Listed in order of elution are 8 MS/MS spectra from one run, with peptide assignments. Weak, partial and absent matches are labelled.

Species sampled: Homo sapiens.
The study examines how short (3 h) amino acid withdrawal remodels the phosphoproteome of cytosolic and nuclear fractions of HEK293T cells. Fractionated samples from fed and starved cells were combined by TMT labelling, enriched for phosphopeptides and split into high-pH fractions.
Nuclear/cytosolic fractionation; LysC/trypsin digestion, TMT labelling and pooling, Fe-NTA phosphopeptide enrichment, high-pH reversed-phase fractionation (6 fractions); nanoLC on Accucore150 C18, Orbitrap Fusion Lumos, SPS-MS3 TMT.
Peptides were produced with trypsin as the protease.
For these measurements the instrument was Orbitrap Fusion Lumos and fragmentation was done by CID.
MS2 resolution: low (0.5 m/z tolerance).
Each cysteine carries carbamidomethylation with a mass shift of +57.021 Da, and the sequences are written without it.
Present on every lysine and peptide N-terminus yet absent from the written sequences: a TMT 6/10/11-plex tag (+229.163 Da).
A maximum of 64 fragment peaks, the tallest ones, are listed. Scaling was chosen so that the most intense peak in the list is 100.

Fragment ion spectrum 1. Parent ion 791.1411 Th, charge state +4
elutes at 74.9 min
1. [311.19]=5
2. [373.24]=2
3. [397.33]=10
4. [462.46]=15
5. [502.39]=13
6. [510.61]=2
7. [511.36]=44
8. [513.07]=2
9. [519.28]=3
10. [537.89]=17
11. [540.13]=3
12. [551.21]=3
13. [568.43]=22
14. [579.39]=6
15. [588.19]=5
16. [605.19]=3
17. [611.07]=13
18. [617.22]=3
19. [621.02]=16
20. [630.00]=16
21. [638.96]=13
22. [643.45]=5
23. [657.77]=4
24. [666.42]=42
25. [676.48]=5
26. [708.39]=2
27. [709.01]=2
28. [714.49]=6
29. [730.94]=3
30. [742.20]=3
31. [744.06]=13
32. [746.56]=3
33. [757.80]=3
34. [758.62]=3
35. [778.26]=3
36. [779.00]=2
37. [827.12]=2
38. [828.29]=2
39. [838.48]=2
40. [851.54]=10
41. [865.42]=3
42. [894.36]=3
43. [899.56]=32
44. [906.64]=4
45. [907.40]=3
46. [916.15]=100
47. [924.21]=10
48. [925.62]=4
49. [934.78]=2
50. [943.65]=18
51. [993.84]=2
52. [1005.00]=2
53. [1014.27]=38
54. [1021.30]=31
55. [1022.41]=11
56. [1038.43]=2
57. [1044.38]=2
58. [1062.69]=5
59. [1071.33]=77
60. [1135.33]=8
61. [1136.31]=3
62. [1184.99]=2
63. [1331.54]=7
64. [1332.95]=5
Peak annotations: 373.24 [y3 +PTR]; 540.13 [y4 +S(ph)]; 611.07 [y5 +A]; 827.12 [y7 +SE]; 924.21 [y8 +P]; 1021.30 [y9 +P]; 511.36 [y9^2+]; 1135.33 [y10 +N]; 1331.54 [y12 +PV]; 666.42 [y12^2+]; 838.48 [y15^2+ +SQE]; 943.65 [y17^2+ +PL]; 993.84 [y18^2+ +T]; 1044.38 [y19^2+ +T]; 1184.99 [y22^2+ +PLA]; 397.33 [b6^2+]; 502.39 [b8^2+ +PL]; 537.89 [b9^2+ +A]; 588.19 [b10^2+ +T]; 638.96 [b11^2+ +T]; 744.06 [b13^2+ +PL]; 851.54 [b15^2+ +SQ]; 916.15 [b16^2+ +E]; 1014.27 [b18^2+ +PV]; 1071.33 [b19^2+ +N]; 513.07 [y5-98]; 519.28 [y10-98^2+]; 617.22 [y12-98^2+]; 894.36 [y17-98^2+]; 462.46 [y9-98^2+ or y8^2+]; 1022.41 [y9 M+1]
Suggested sequence: HGGSPQPLATTPLSQEPVNPPSEAS(ph)PTR, 95%
Order not fixed by the main ion series: H1-Q6, P7-L8, P12-L13, S14-Q15, P17-V18, S22-E23, P26-R28

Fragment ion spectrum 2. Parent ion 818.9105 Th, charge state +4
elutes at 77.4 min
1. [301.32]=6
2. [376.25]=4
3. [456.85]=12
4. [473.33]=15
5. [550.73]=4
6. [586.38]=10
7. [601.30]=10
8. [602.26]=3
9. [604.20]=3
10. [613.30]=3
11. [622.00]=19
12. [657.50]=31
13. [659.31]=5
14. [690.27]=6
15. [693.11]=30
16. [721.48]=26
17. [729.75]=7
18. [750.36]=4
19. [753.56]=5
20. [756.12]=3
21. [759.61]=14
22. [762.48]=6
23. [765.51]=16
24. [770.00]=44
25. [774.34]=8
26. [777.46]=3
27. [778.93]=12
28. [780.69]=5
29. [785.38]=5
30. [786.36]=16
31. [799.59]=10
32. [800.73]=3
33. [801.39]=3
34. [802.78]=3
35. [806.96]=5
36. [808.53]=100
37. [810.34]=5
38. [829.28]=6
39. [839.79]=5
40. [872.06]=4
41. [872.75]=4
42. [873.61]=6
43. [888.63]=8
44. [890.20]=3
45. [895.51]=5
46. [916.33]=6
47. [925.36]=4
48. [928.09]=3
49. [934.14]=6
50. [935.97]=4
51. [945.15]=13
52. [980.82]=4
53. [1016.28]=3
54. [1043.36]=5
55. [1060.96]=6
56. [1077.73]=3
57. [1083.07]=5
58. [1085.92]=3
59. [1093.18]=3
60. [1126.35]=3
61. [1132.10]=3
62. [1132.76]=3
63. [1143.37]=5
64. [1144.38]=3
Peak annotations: 376.25 [y1 +K]; 473.33 [y2 +P]; 601.30 [y3 +Q]; 808.53 [y13^2+]; 916.33 [y15^2+ +SE]; 945.15 [y16^2+ +G]; 690.27 [b4]; 1043.36 [b8]; 586.38 [b10^2+ +GA]; 622.00 [b11^2+ +A]; 657.50 [b12^2+ +A]; 693.11 [b13^2+ +A]; 721.48 [b14^2+ +G]; 759.61 [y13-98^2+ or y12^2+]; 602.26 [y3 M+1]
Suggested sequence: LLSM(ox)PGAQGAAAAGSEPPPATTS(ph)PEGQPK, 75%; alternatively LLSM(ox)PGAQGAAAAGSEPPPATT(ph)SPEGQPK, 10%

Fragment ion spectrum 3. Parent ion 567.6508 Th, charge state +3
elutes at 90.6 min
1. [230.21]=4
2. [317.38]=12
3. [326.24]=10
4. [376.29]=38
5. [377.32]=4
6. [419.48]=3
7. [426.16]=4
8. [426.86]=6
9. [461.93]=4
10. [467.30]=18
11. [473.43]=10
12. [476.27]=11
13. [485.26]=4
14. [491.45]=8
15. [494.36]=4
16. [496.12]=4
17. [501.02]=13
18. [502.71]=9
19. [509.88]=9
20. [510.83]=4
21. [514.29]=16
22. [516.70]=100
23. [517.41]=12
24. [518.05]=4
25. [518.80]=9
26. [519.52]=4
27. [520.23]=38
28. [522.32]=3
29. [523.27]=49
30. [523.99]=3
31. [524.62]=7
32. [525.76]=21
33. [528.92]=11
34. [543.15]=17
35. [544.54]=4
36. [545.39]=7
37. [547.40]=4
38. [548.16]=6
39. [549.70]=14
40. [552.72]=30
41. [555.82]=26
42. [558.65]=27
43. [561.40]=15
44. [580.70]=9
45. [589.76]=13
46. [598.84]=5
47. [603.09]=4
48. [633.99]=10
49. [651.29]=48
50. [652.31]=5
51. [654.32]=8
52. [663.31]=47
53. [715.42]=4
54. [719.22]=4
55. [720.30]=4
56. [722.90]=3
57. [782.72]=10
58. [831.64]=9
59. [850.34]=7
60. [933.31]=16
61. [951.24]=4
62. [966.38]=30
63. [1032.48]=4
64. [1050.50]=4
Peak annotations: 376.29 [y1 +K]; 523.27 [y2 +F]; 651.29 [y3 +Q]; 326.24 [y3^2+]; 461.93 [y6^2+ +ATV]; 850.34 [b6]; 476.27 [b7^2+ +T]; 1050.50 [b8 +V]; 525.76 [b8^2+]; 589.76 [b9^2+ +Q]; 663.31 [b10^2+ +F]; 467.30 [b7-18^2+]; 1032.48 [b8-18]; 516.70 [b8-18^2+]; 580.70 [b9-18^2+]; 654.32 [b10-18^2+]; 377.32 [y1 M+1]; 652.31 [y3 M+1]
Suggested sequence: LS(ph)PTAATVQFK, 80%; alternatively LSPT(ph)AATVQFK, 15%

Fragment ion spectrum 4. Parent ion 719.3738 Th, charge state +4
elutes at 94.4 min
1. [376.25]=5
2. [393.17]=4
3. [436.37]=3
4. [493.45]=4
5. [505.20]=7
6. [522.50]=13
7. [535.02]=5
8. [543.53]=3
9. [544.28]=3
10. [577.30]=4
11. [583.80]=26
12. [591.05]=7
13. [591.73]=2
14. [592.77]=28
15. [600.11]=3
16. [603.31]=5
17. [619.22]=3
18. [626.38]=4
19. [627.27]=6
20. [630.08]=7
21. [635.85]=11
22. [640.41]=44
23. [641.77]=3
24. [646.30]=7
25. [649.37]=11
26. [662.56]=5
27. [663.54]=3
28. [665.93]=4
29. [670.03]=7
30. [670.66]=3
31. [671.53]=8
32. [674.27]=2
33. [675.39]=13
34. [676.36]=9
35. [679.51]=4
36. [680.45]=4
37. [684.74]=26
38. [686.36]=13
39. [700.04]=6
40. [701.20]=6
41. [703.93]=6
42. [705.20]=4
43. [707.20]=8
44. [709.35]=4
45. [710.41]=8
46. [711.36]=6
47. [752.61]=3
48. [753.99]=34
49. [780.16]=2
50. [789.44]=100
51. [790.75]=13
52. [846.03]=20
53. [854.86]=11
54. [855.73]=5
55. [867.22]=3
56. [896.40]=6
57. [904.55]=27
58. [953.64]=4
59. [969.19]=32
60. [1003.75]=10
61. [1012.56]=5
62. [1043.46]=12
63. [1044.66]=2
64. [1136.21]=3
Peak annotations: 376.25 [y1 +K]; 505.20 [y2 +E]; 1043.46 [y8]; 522.50 [y8^2+]; 753.99 [y13^2+]; 789.44 [y14^2+ +A]; 846.03 [y15^2+ +L]; 896.40 [y16^2+ +T]; 953.64 [y17^2+ +N]; 577.30 [b3 +SLF]; 969.19 [b6 +S(ph)PQ]; 592.77 [b8^2+ +NT]; 649.37 [b9^2+ +L]; 684.74 [b10^2+ +A]; 646.30 [b4-98]; 671.53 [b11-98^2+]; 635.85 [b10-98^2+ or y17^3+]; 1044.66 [y8 M+1]
Suggested sequence: SLFS(ph)PQNTLAAPTGHPPTSGVEK, 98%
Order not fixed by the main ion series: S1-F3, S4-Q6, A11-H15, P16-V21

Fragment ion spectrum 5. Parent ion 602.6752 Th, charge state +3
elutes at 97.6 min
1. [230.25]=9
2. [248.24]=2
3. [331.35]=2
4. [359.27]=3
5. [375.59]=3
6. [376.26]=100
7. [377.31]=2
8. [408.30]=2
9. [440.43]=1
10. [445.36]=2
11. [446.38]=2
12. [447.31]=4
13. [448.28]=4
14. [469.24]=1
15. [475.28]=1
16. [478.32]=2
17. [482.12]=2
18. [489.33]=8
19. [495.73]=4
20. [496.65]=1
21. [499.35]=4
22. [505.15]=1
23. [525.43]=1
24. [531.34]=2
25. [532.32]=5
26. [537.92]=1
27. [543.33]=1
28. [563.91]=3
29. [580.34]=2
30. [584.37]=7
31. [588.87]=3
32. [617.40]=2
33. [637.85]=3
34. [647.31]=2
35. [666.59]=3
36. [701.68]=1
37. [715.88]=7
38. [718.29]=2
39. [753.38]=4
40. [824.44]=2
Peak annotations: 376.26 [y1 +K]; 532.32 [y3 +GV]; 408.30 [y6^2+ +PAD]; 753.38 [b5]; 580.34 [b9^2+]; 637.85 [b10^2+ +D]; 715.88 [b12^2+ +GV]; 359.27 [y1-17]; 447.31 [b7-98^2+]; 495.73 [b8-98^2+]; 588.87 [b10-98^2+]; 377.31 [y1 M+1]
Suggested sequence: LISPLAS(ph)PADGVK, 99%
Order not fixed by the main ion series: L1-L5, A6-S7, P8-A9, G11-V12

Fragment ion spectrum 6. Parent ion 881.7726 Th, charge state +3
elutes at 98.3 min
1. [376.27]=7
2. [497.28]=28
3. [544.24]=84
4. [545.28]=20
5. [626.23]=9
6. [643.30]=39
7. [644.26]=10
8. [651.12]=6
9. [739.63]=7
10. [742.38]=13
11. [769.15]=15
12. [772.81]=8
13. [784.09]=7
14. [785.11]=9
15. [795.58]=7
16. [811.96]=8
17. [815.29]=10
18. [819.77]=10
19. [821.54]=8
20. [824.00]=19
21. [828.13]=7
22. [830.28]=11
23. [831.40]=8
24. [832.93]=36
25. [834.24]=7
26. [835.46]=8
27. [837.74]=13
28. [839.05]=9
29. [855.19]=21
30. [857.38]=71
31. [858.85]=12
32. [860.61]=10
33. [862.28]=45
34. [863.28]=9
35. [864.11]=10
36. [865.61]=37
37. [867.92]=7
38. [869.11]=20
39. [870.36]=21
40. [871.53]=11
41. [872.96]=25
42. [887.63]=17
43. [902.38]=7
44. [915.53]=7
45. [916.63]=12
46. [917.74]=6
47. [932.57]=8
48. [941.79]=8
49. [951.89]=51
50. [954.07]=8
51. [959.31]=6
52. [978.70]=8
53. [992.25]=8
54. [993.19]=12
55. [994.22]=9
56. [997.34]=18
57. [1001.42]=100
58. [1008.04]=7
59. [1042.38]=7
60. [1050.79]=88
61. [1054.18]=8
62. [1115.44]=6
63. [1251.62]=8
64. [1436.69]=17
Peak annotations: 544.24 [y5]; 643.30 [y6 +V]; 742.38 [y7 +V]; 870.36 [y9 +GA]; 1001.42 [y10 +M]; 1115.44 [y11 +N]; 824.00 [y16^2+]; 497.28 [b3 +GPI]; 997.34 [b8]; 1050.79 [b19^2+]; 626.23 [y6-17]; 772.81 [b14-98^2+]; 902.38 [b17-98^2+]; 815.29 [y16-17^2+ or y16-18^2+]; 887.63 [b15^2+ or y17^2+]; 951.89 [b17^2+ or b18-98^2+]; 545.28 [y5 M+1]; 644.26 [y6 M+1]; 871.53 [y9 M+1]
Suggested sequence: GPIPSGMQGPS(ph)PINMGAVVPQGSR, 90%
Order not fixed by the main ion series: G1-I3, P4-Q8, G9-I13, G16-A17, P20-R24

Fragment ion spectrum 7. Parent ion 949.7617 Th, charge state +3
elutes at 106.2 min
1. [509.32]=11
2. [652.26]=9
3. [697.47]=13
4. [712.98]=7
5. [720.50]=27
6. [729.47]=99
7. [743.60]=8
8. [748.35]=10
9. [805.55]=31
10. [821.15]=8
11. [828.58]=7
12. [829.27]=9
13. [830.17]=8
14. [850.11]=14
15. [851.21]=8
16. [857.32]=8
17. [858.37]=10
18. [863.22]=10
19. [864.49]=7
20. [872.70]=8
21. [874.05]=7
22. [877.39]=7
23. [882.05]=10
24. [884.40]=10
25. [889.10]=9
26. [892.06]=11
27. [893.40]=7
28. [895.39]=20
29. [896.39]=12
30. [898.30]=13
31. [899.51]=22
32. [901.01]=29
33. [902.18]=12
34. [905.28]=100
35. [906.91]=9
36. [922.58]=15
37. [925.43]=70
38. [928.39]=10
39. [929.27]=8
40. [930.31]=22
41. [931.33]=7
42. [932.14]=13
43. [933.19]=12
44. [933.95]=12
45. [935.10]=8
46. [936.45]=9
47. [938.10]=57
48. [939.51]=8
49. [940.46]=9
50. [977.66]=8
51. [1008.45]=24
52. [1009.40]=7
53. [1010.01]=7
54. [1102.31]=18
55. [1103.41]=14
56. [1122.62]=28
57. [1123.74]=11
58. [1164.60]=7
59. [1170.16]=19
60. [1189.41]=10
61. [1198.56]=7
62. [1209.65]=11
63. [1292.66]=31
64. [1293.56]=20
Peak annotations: 898.30 [y10]; 1102.31 [y12 +GM(ox)]; 1189.41 [y13 +S]; 652.26 [y15^2+ +GG]; 729.47 [y17^2+ +PG]; 863.22 [y19^2+ +ST(ph)]; 748.35 [b4]; 895.39 [b5 +F]; 1008.45 [b6 +L]; 1209.65 [b8 +NS]; 1170.16 [b21^2+]; 1198.56 [b22^2+ +G]; 877.39 [b5-18]; 1292.66 [b9-98]; 864.49 [b14-18^2+]; 1122.62 [b7 or y24-98^2+]; 896.39 [b5 M+1]; 1009.40 [b6 M+1]; 1103.41 [y12 M+1]; 1293.56 [b9-98 M+1]
Suggested sequence: YIELFLNST(ph)PGGGSGM(ox)GGSGMGGYGR, 55%; alternatively YIELFLNST(ph)PGGGSGMGGSGM(ox)GGYGR, 25%; alternatively YIELFLNS(ph)TPGGGSGMGGSGM(ox)GGYGR, 5%

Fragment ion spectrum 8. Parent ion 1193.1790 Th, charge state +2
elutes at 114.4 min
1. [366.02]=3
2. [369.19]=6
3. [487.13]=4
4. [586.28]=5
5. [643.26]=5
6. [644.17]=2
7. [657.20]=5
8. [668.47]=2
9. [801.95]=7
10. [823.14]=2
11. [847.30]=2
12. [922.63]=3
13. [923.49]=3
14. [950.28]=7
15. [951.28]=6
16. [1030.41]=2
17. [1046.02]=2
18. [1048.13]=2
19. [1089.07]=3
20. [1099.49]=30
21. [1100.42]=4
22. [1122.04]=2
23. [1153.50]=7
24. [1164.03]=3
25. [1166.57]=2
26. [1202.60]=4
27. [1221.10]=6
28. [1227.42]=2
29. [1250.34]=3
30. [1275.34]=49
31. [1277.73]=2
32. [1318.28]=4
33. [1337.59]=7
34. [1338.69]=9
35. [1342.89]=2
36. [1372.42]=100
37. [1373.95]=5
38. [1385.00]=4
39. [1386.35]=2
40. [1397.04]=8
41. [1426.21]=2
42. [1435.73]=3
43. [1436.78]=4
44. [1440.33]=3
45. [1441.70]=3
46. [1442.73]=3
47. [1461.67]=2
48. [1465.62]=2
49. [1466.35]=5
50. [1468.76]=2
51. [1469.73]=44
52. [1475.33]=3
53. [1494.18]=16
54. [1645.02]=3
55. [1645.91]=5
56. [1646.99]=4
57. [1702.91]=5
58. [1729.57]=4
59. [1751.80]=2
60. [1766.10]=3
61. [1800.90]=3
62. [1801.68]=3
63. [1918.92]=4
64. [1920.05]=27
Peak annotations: 369.19 [y3 +PPR]; 847.30 [y7]; 1338.69 [y12]; 1435.73 [y13 +P]; 1645.91 [y15 +PL]; 487.13 [b2 +QE]; 586.28 [b3 +V]; 643.26 [b4 +G]; 1441.70 [b12]; 1645.02 [y16-98]; 922.63 [a7]; 644.17 [b4 M+1]; 1436.78 [y13 M+1]; 1442.73 [b12 M+1]; 1646.99 [y15 M+1]
Suggested sequence: QEVGPPLPPLLAPLIAT(ph)PPR, 90%
Order not fixed by the main ion series: Q1-E2, P6-L7, P9-A12, L14-T17, P18-R20